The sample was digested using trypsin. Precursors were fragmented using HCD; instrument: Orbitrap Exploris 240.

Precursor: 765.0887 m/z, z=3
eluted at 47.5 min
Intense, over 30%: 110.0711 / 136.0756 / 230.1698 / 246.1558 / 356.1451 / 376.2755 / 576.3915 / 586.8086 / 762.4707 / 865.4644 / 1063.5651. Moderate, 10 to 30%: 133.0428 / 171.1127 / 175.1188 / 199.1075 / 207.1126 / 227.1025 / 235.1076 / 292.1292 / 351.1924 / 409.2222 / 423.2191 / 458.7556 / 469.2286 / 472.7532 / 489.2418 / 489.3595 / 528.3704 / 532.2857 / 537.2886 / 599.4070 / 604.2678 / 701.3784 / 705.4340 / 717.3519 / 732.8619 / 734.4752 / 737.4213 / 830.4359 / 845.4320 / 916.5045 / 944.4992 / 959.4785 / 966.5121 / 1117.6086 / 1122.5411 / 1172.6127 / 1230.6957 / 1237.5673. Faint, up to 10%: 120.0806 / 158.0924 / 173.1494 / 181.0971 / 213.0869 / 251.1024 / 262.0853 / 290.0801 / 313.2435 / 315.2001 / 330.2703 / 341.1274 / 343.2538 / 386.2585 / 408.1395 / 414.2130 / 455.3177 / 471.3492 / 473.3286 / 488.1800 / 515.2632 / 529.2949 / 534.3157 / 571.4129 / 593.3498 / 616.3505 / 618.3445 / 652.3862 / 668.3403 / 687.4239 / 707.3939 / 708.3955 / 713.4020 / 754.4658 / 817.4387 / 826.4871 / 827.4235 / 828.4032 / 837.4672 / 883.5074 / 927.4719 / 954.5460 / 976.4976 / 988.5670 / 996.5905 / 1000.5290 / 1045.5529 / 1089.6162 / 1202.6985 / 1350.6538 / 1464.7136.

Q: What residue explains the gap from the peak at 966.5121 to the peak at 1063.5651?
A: Taking the difference yields 97.0530, in agreement with proline (P), residue mass 97.0528.

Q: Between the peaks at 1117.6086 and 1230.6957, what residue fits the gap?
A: Difference 113.0871, in line with leucine or isoleucine (L/I) (residue mass 113.0841).

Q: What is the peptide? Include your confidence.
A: YAGLK[TMT6plex]PEELPTC[Carbamidomethyl]ESLK[TMT6plex]
Match probability: 99%

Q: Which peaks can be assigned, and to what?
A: 133.04 (immonium C(cam)) | 136.08 (immonium Y) | 207.11 (a2+) | 230.17 (tag ion) | 235.11 (b2+) | 292.13 (b3+) | 356.15 (PEE internal) | 376.28 (y1+) | 469.23 (PEEL internal) | 471.35 (y2-H2O+) | 488.18 (PTC[Carbamidomethyl]E internal) | 489.36 (y2+) | 528.37 (GLK[TMT6plex] internal) | 532.29 (y7++) | 576.39 (y3+) | 599.41 (AGLK[TMT6plex] internal) | 687.42 (y4-H2O+) | 705.43 (y4+) | 713.40 (K[TMT6plex]PEE internal) | 734.48 (a5+) | 762.47 (b5+) | 865.46 (y5+) | 966.51 (y6+) | 988.57 (b7+) | 1045.55 (y7-H2O+) | 1063.57 (y7+) | 1089.62 (a8+) | 1117.61 (b8+) | 1202.70 (a9+) | 1230.70 (b9+)

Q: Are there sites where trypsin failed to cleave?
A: None were missed.